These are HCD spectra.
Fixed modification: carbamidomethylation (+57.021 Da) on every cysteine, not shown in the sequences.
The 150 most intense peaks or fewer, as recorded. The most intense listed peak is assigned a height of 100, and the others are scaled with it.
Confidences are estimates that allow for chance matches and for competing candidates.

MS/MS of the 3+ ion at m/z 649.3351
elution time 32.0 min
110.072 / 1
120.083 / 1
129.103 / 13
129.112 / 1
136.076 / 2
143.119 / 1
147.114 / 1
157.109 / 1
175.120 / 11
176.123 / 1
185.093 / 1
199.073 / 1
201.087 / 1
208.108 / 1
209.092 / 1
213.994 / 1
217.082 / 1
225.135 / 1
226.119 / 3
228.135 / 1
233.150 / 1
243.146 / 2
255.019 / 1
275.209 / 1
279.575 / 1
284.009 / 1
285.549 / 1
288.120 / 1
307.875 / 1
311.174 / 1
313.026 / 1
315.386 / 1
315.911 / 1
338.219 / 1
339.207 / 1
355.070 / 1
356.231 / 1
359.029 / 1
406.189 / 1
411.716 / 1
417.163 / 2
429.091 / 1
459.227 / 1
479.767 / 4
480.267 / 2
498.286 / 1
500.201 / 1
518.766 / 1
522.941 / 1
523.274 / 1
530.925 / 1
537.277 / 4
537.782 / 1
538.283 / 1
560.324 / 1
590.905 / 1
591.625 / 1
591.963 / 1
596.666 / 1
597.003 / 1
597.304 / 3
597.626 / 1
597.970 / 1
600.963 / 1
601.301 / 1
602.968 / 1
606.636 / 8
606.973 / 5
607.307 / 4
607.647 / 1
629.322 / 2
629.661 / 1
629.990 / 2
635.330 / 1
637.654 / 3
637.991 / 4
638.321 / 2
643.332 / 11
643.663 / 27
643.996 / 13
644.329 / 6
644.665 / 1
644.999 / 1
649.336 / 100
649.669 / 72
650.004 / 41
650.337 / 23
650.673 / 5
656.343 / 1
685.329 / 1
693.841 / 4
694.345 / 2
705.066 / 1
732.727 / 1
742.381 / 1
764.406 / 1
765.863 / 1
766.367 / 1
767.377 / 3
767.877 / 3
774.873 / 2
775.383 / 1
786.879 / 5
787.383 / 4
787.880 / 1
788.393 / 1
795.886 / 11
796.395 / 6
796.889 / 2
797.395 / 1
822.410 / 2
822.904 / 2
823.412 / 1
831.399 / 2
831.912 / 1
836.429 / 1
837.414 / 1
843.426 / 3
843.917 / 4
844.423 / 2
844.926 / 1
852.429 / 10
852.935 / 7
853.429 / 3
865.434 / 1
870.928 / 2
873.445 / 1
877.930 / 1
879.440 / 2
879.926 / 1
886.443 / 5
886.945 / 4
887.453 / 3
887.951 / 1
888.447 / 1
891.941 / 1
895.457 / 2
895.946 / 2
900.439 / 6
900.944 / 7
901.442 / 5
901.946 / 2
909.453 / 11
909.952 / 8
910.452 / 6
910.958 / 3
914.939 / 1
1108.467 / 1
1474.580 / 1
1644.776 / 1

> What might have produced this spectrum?
KNLGFSPEDREENVRR
Chance of being right: 0.99
Runners-up: none found

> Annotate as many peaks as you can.
immonium F = 120.083 | y1-H2O = 157.109 | y1 = 175.120 | y1 iso1 = 176.123 | int(SP) = 185.093 | b2-H2O = 225.135 | b2-NH3 = 226.119 | int(NL) = 228.135 | b2 = 243.146 | b3-H2O = 338.219 | b3-NH3 = 339.207 | b3 = 356.231 | y7^2 = 479.767 | y7^2 iso1 = 480.267 | y13^3 = 530.925 | y8^2 = 537.277 | y8^2 iso1 = 537.782 | y8^2 iso2 = 538.283 | b5 = 560.324 | y15^3 = 606.636 | y15^3 iso1 = 606.973 | y15^3 iso2 = 607.307 | y15^3 iso3 = 607.647 | prec-H2O^3 = 643.332 | prec-NH3^3 = 643.663 | prec-NH3^3 iso1 = 643.996 | prec-NH3^3 iso2 = 644.329 | prec-NH3^3 iso3 = 644.665 | prec^3 = 649.336 | prec^3 iso1 = 649.669 | prec^3 iso2 = 650.004 | prec^3 iso3 = 650.337 | y5-NH3 = 656.343 | y11-NH3^2 = 685.329 | y11^2 = 693.841 | y11^2 iso1 = 694.345 | y12^2 = 767.377 | y12^2 iso1 = 767.877 | y13-H2O^2 = 786.879 | y13-H2O^2 iso1 = 787.383 | y13-H2O^2 iso2 = 787.880 | y13^2 = 795.886 | y14-H2O^2 = 843.426 | y14-NH3^2 = 843.917 | y14-NH3^2 iso1 = 844.423 | y14-NH3^2 iso2 = 844.926 | y14^2 = 852.429 | y14^2 iso1 = 852.935 | b8 = 873.445 | b15-NH3^2 = 877.930 | b15^2 = 886.443 | b15^2 iso1 = 886.945 | b15^2 iso2 = 887.453 | b15^2 iso3 = 887.951 | y15-H2O^2 = 900.439 | y15-NH3^2 = 900.944 | y15-NH3^2 iso1 = 901.442 | y15-NH3^2 iso2 = 901.946 | y15^2 = 909.453 | y15^2 iso1 = 909.952 | y15^2 iso2 = 910.452 | y15^2 iso3 = 910.958